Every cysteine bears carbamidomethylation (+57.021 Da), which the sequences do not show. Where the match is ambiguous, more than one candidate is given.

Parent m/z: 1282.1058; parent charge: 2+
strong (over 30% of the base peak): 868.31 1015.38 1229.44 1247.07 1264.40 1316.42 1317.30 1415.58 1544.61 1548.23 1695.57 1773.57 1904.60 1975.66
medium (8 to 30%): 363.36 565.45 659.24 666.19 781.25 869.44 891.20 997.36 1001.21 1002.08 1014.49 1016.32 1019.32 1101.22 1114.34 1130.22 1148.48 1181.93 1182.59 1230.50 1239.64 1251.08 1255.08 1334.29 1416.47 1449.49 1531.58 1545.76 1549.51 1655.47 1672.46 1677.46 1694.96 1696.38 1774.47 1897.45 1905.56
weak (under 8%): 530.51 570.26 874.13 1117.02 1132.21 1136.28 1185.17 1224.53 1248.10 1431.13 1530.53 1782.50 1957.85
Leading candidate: AQMQEAMTQEVSDVFSDTTTPIK(+6.02) 99%
Theoretical neutral mass: 2562.1925 Da
Mass error: +1.8 ppm
Bonds covered: 15 of 22
Protein's organism: Mus musculus
Observed mass: 2562.197 Da
Order not shown by the fragments: A1-Q2, Q4-E5, T18-K23
Annotated peaks: b(6) or y(12)^2+ = 659.24 | y(6) = 666.19 | y(7) = 781.25 | y(8) = 868.31 | y(8) iso1 = 869.44 | b(8)-NH3 = 874.13 | b(8) = 891.20 | y(9)-H2O = 997.36 | b(9)-H2O = 1001.21 | y(9) = 1015.38 | y(9) iso1 = 1016.32 | b(9) = 1019.32 | y(10) = 1114.34 | y(20)^2+ = 1117.02 | b(10)-H2O = 1130.22 | b(10) = 1148.48 | y(21)^2+ = 1182.59 | y(11) = 1229.44 | y(11) iso1 = 1230.50 | b(11) or y(22)^2+ = 1247.07 | y(12) = 1316.42 | y(12) iso1 = 1317.30 | b(12) = 1334.29 | y(13) = 1415.58 | y(13) iso1 = 1416.47 | b(13)-H2O = 1431.13 | b(13) = 1449.49 | b(14)-H2O = 1530.53 | y(14) = 1544.61 | y(14) iso1 = 1545.76 | b(14) = 1548.23 | y(15)-NH3 = 1655.47 | y(15) = 1672.46 | b(15)-H2O = 1677.46 | b(15) = 1695.57 | b(15) iso1 = 1696.38 | y(16) = 1773.57 | y(16) iso1 = 1774.47 | b(16) = 1782.50 | b(17) = 1897.45 | y(17) = 1904.60 | y(17) iso1 = 1905.56 | y(18)-H2O = 1957.85 | y(18) = 1975.66

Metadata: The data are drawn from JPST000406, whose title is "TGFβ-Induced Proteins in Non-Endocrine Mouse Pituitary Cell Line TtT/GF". The biological source of the sample is Mus musculus. Proteolysis: trypsin. The mass spectrometer was LTQ Orbitrap. MS2 resolution: low (0.5 m/z tolerance).